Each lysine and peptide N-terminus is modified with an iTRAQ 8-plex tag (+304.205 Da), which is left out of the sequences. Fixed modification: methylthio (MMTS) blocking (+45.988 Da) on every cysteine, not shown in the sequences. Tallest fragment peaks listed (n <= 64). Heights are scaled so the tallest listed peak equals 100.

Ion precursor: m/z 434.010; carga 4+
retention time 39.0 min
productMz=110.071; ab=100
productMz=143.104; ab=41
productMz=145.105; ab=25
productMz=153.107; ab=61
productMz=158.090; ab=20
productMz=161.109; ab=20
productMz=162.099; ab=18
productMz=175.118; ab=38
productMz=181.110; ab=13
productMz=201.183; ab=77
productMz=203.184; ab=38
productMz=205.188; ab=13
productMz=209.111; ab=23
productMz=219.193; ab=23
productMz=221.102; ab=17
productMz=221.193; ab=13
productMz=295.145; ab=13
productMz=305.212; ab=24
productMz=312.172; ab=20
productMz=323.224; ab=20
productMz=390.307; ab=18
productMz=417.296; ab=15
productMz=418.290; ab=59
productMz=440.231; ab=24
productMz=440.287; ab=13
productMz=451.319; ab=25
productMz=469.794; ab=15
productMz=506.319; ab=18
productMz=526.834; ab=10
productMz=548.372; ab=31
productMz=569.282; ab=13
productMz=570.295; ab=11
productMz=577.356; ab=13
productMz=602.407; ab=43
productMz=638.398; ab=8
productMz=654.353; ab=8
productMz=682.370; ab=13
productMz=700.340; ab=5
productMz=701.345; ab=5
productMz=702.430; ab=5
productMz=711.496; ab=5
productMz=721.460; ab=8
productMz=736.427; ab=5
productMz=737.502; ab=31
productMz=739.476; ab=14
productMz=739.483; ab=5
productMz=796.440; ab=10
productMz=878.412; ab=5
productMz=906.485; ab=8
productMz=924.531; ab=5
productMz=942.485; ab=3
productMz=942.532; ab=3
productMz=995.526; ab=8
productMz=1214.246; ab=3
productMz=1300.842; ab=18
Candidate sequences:
- IIAHAQLLEQHR (prob. 99%)
Intensity explained: 37% | Backbone bonds with an ion: 8 of 11 | Species: Homo sapiens | Observed mass: 1732.011 Da
Fragment annotation: 175.118 (y1) | 440.231 (y3) | 569.282 (y4) | 682.370 (y5) | 418.290 (b1) | 602.407 (b3) | 739.476 (b4) | 469.794 (b6^2) | 158.090 (y1-17) | 906.485 (y7-17) | 721.460 (b4-18) | 638.398 (b9-18^2) | 702.430 (b10-18^2) | 390.307 (a1) | 110.071 (imm. H) | 305.212 (whole tag)

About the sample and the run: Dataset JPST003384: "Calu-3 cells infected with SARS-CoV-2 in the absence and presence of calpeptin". Sample from Homo sapiens. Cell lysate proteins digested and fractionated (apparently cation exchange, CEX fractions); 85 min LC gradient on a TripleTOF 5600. Conditions of this sample: strain: Calu-3; material: cells. Proteolysis was carried out with trypsin. Spectra from TripleTOF 5600.